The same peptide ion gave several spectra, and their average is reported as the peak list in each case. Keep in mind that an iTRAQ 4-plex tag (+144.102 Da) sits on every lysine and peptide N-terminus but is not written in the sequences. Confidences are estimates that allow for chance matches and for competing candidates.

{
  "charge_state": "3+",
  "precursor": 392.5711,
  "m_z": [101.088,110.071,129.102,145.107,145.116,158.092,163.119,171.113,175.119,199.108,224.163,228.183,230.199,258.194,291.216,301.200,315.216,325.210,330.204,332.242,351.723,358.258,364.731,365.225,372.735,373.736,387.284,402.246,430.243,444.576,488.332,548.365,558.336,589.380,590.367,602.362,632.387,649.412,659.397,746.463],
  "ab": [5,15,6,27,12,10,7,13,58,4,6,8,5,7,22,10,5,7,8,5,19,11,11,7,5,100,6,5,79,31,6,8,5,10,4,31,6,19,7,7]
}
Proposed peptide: LGDPTTKR - 99%
Explained intensity: 62%
Protein: Photosystem II CP47 reaction center protein (psbB, P56777)
Protein positions: 498-505
Protein's organism: Arabidopsis thaliana
Stretches of unproven order: none
Annotation: 145.107 whole tag, 158.092 y1-NH3+, 171.113 int PT-CO, 175.119 y1+, 199.108 int PT, 224.163 y2++, 230.199 a1+, 258.194 b1+, 315.216 b2+, 325.210 y4++, 364.731 y5-H2O++, 365.225 y5-NH3++, 373.736 y5++, 402.246 a3+, 430.243 b3+, 548.365 y3+, 632.387 y4-NH3+, 649.412 y4+, 746.463 y5+

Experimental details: Species: Arabidopsis thaliana. Note that fragmentation was by HCD.